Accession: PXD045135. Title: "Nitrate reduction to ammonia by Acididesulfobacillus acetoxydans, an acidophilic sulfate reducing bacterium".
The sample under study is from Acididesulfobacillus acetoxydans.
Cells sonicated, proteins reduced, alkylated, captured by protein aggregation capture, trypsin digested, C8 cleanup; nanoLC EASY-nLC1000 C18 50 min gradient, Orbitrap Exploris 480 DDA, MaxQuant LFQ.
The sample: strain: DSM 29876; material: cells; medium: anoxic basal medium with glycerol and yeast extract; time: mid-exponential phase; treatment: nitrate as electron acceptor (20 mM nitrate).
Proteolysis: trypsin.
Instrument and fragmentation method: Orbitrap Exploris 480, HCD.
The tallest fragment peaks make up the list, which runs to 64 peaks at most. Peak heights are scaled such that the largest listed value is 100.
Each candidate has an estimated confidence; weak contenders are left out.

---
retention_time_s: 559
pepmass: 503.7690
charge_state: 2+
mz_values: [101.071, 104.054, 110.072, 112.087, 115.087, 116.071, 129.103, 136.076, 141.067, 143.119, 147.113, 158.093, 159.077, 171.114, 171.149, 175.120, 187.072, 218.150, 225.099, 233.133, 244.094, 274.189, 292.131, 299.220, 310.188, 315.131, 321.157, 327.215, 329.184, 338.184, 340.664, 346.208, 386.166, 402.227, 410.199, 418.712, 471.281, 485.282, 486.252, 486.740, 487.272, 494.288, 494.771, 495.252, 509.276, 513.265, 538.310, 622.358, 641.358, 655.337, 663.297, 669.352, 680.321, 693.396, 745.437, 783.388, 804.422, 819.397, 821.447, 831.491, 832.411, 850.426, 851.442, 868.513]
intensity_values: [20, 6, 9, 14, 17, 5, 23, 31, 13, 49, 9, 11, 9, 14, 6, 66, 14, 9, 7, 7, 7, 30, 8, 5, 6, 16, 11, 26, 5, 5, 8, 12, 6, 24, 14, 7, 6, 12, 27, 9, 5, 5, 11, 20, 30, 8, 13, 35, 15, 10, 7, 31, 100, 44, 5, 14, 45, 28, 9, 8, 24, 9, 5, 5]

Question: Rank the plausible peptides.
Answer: GIRPNMYR
P(correct): 0.99

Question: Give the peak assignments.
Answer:
| m/z | ion |
|---|---|
| 104.054 | imm. M |
| 112.087 | imm. R-NH3 |
| 136.076 | imm. Y |
| 143.119 | a2 |
| 158.093 | y1-NH3 |
| 171.114 | b2 |
| 175.120 | y1 |
| 299.220 | a3 |
| 310.188 | b3-NH3 |
| 321.157 | y2-NH3 |
| 327.215 | b3 |
| 338.184 | y2 |
| 340.664 | y5++ |
| 410.199 | y6-NH3++ |
| 418.712 | y6++ |
| 495.252 | precursor-NH3++ |
| 538.310 | b5 |
| 641.358 | a6 |
| 663.297 | y5-NH3 |
| 669.352 | b6 |
| 680.321 | y5 |
| 804.422 | a7 |
| 819.397 | y6-NH3 |
| 832.411 | b7 |
Probably mixed in: ADQALYQAK/2 at m/z 504.26, with y1 147.113, b2 187.072, y2 218.150, b3 315.131, y3 346.208, b4 386.166, y4 509.276, y5 622.358, y6 693.396